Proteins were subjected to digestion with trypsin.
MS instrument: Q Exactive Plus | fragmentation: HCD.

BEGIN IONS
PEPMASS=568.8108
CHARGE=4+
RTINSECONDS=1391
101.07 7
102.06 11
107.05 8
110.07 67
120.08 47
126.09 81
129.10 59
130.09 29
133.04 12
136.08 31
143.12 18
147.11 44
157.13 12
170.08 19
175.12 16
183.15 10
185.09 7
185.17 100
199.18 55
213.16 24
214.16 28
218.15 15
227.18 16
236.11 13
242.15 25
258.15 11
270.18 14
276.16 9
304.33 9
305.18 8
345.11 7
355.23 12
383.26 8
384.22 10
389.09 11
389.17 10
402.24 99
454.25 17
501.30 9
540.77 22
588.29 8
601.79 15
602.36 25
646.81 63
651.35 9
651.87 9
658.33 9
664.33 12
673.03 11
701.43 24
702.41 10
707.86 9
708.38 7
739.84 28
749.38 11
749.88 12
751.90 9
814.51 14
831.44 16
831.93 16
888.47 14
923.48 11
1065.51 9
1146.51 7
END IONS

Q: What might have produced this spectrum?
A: LVK(+86.00)ALC(+57.02)AEHNVHLVTVPSAK [99%]

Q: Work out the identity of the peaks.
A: 102.06 = imm(E), 110.07 = imm(H), 129.10 = y1-H2O+, 130.09 = y1-NH3+, 133.04 = imm(C(cam)), 147.11 = y1+, 185.17 = a2+, 213.16 = b2+, 218.15 = y2+, 242.15 = y5-H2O++, 305.18 = y3+, 384.22 = y4-H2O+, 402.24 = y4+, 501.30 = y5+, 602.36 = y6+, 701.43 = y7+, 814.51 = y8+, 831.44 = y15++, 831.93 = y15++ M+1, 923.48 = y17++

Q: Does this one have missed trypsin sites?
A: None present.

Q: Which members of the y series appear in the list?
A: y1, y2, y3, y4, y5, y6, y7, y8, y15 and y17.